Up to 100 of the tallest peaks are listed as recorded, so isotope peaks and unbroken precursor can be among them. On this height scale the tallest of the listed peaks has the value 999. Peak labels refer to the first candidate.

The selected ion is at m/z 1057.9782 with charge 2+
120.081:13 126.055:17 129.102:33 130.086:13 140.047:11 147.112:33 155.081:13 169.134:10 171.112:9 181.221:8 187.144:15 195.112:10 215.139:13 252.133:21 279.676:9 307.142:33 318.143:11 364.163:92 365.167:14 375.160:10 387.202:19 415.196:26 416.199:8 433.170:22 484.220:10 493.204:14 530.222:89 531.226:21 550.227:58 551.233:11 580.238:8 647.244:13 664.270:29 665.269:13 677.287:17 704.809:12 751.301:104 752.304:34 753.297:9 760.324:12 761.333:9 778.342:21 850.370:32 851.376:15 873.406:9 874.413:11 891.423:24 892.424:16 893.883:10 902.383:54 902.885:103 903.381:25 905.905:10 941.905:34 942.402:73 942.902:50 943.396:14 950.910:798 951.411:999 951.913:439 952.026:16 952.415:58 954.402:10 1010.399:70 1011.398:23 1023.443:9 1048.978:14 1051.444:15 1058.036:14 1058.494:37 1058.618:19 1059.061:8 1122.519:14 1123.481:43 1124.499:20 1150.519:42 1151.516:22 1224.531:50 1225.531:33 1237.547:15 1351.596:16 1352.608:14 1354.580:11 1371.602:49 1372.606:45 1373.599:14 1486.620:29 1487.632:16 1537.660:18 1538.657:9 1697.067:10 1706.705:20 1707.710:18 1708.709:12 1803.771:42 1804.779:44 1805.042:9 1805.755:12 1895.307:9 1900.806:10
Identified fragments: y17++ isotope 951.411, y17++ 950.910, y17++ 2nd isotope 951.913, y7 751.301, y16++ isotope 902.885, y3 364.163, internal-PPGYD 530.222, y17-NH3++ 942.402, y9 1010.399, y5 550.227, y17++ 3rd isotope 952.415, y16++ 902.383, y17-NH3++ isotope 942.902, y11 1224.531, y12 1371.602, y12 isotope 1372.606, y16 isotope 1804.779, y10 1123.481, y16 1803.771, y17-H2O++ 941.905, y7 isotope 752.304, y11 isotope 1225.531, y1 147.112, y2 307.142, y1-H2O 129.102, y8 850.370, y6 664.270, y13 1486.620, internal-PPGY 415.196, y16++ 2nd isotope 903.381, b8 891.423, y9 isotope 1011.398, internal-PGYD 433.170, internal-PPGYD isotope 531.226, internal-PPG 252.133, y15 1706.705, y15 isotope 1707.710, internal-PPGYDF 677.287, y13 isotope 1487.632, b8 isotope 892.424, a2 187.144, y8 isotope 851.376, y12 2nd isotope 1373.599, y17-NH3++ 2nd isotope 943.396, y3 isotope 365.167, y4 493.204, precursor-H2O++ 1048.978, b2 215.139, Imm-F 120.081, internal-PG 155.081, y1-NH3 130.086, y6-NH3 647.244, y6 isotope 665.269, y15 2nd isotope 1708.709, y5 isotope 551.233, y12-NH3 1354.580, internal-PGY 318.143, b8-H2O isotope 874.413, internal-PP 195.112, y17 1900.806, b8-H2O 873.406, internal-PGYDF 580.238, internal-PPGY isotope 416.199
Likeliest peptide: LTPPGYDFTLC[Carbamidomethyl]VSNGEGC[Carbamidomethyl]K (prob. 0.99)
Mods: carbamidomethylation on C11 and carbamidomethylation on C18 | Elemental formula: C91H139N23O31S2 | Cleavages seen: 16 of 18 | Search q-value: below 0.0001 | Protein: Aldose 1-epimerase (LOC116296960, A0A6P8I8F7) | Protein positions: 241-259 | Neutral mass: 2113.942 Da

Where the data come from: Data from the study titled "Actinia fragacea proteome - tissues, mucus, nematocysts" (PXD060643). The sample was sourced from Actinia fragacea. The sample: material: nematocysts; extract: SDT buffer protein extract, trypsin digest. Protease used: trypsin. The instrument used was Q Exactive HF.